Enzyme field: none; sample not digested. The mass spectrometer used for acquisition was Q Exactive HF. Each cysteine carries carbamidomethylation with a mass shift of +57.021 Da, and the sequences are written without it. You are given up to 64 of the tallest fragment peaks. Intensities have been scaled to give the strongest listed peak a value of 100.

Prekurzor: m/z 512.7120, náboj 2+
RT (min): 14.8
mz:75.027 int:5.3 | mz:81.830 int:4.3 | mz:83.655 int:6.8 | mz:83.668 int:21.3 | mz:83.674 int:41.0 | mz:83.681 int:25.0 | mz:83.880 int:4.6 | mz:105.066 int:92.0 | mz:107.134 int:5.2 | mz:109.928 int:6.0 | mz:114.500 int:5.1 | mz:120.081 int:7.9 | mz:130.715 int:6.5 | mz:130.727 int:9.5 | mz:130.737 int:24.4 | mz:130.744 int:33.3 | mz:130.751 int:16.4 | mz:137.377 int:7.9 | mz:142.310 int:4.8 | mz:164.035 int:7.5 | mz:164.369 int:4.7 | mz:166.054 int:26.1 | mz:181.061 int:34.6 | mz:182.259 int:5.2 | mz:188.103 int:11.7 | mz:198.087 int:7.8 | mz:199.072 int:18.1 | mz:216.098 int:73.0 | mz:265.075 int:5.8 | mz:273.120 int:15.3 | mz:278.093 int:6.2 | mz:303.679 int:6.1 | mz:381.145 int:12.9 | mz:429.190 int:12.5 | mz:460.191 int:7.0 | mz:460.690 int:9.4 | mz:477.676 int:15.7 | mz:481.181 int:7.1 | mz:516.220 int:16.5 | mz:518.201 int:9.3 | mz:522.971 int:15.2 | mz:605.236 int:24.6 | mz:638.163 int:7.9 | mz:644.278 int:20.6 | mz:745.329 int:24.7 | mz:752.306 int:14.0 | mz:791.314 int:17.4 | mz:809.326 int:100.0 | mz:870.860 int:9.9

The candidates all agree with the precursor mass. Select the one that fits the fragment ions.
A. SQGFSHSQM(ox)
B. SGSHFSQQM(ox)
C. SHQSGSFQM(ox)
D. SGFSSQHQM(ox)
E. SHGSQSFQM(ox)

Option A. Matched b and y ions stand at 9 for A, 2 for B, 1 for C, 1 for D and 1 for E.

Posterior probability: 99%
Identified fragments: 120.081 is immonium F | 166.054 is y1 | 188.103 is a2 | 198.087 is b2-H2O | 199.072 is b2-NH3 | 216.098 is b2 | 273.120 is b3 | 381.145 is y3 | 429.190 is int GFSH | 460.191 is y8-H2O²⁺ | 518.201 is y4 | 605.236 is y5 | 644.278 is b6 | 745.329 is y7-CH4SO | 752.306 is y6 | 791.314 is y7-H2O | 809.326 is y7